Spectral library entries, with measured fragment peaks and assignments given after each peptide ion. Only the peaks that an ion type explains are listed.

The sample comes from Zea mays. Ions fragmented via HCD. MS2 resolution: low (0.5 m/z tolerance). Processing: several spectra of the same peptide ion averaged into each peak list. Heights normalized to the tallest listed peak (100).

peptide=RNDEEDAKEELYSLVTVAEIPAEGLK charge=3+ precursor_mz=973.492
317.3 ... 11.84 y3
386.2 ... 10.64 b3
515.3 ... 8.88 b4
544.4 ... 10.80 b9²⁺
608.8 ... 16.17 b10²⁺
614.5 ... 100.00 y6
615.5 ... 26.86 y6 M+1
644.4 ... 13.96 b5
665.4 ... 11.10 b11²⁺
727.6 ... 22.41 y7
747.1 ... 13.27 b12²⁺
759.4 ... 42.80 b6
760.4 ... 12.98 b6 M+1
781.6 ... 14.90 b13-H2O²⁺
790.7 ... 15.04 b13²⁺
830.4 ... 45.56 b7
831.4 ... 18.70 b7 M+1
838.6 ... 12.85 y8-H2O or b14-NH3²⁺
856.6 ... 24.79 y8
857.6 ... 10.72 y8 M+1
896.7 ... 14.16 b15²⁺
927.6 ... 54.49 y9
928.6 ... 29.22 y9 M+1
938.3 ... 17.59 b16-H2O²⁺
947.3 ... 9.63 b16²⁺
958.6 ... 15.03 b8
1026.7 ... 27.61 y10
1027.6 ... 17.66 y10 M+1
1087.5 ... 11.33 b9
1127.7 ... 63.23 y11
1128.7 ... 36.79 y11 M+1
1216.6 ... 11.61 b10
1226.8 ... 31.79 y12
1227.8 ... 22.52 y12 M+1
1426.9 ... 12.65 y14
1428.0 ... 9.94 y14 M+1
How sure: 0.99

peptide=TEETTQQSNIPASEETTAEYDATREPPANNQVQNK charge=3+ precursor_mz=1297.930
261.2 ... 1.86 y2
360.2 ... 3.40 b3
461.2 ... 2.90 b4
488.4 ... 2.89 y4
544.3 ... 5.37 b5-H2O
555.4 ... 2.29 y10²⁺
562.3 ... 1.99 b5
672.4 ... 5.69 b6-H2O
690.4 ... 2.76 b6
818.5 ... 3.17 b7
844.6 ... 2.13 y7
987.8 ... 3.79 y17²⁺
1019.5 ... 2.24 b9
1073.8 ... 3.16 y19²⁺
1092.6 ... 2.60 y10-NH3
1114.6 ... 3.38 b10-H2O
1132.5 ... 10.30 b10
1133.7 ... 4.78 b10 M+1
1188.9 ... 5.18 y21²⁺
1381.0 ... 100.00 y25²⁺
1437.6 ... 8.15 y26²⁺
1538.1 ... 13.81 y28²⁺
1566.9 ... 4.46 y14
1567.9 ... 4.00 y14 M+1
How sure: 0.99